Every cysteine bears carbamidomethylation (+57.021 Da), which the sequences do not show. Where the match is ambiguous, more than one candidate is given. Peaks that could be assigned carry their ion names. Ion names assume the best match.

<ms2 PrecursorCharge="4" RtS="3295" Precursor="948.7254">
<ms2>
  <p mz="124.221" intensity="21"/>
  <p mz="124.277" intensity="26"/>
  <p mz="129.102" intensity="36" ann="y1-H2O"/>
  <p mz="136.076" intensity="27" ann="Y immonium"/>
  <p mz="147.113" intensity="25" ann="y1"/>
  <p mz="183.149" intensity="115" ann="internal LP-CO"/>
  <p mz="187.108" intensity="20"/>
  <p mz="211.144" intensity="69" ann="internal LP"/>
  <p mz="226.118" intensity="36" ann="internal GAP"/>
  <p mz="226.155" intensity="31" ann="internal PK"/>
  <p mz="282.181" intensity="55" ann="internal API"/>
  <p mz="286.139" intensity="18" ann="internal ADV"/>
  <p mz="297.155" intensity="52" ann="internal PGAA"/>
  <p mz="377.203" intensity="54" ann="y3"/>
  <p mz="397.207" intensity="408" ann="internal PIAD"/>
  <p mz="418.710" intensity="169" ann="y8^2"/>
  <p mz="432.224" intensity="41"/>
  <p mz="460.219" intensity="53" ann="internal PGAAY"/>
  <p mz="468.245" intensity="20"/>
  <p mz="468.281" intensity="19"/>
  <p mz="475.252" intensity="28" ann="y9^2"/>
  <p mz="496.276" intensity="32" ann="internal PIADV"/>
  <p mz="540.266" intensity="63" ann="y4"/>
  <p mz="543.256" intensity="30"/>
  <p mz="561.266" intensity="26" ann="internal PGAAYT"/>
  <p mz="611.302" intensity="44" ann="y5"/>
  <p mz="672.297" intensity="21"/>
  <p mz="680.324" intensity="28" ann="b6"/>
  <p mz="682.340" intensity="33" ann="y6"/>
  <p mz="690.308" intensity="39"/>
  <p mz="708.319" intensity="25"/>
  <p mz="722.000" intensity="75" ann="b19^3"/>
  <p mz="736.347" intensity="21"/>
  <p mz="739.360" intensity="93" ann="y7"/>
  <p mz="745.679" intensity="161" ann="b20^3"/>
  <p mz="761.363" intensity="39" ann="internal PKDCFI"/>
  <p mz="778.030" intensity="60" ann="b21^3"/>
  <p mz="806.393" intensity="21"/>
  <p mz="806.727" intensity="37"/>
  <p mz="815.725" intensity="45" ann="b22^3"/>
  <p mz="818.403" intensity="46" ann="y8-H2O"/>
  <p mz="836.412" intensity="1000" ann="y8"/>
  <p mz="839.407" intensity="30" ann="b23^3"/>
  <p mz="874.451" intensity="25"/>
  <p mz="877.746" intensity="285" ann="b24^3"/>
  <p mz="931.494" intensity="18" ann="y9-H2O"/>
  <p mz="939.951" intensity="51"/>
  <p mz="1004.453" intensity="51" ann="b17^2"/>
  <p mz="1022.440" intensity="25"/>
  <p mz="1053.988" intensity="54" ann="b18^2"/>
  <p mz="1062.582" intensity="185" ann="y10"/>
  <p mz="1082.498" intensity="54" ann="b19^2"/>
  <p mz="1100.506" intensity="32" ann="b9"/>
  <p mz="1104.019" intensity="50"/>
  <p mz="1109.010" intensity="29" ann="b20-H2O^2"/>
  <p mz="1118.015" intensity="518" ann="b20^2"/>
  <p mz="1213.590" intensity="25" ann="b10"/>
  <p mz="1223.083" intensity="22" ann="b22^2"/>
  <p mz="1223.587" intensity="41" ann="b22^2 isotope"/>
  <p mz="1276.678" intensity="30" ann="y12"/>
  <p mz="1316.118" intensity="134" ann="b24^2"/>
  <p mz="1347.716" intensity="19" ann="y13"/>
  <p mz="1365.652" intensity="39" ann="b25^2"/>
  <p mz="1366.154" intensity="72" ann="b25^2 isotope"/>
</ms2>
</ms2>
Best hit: [Gln->pyro-Glu]-QDLPKDCFIIYQGHHGDVGAPIADVILPGAAYTEK
ID confidence: 0.98
Calculated monoisotopic mass: 3790.8665 Da | Share of listed intensity explained: 90% | Bond coverage: 20 of 34 | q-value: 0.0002 | Species: Homo sapiens | Residues whose order the peaks leave open: Q1-D6, C7-I9, Y11-D17, T33-E34

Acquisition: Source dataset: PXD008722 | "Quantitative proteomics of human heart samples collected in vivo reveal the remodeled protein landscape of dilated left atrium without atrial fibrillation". Organism: Homo sapiens. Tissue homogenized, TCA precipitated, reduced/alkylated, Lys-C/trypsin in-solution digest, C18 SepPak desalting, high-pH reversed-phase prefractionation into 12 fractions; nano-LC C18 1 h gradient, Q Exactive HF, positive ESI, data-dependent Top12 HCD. Conditions of this sample: material: right atrium biopsy; clinical group: mitral valve regurgitation; fraction: 3. Digestion of the proteins employed trypsin. Fragmented by HCD.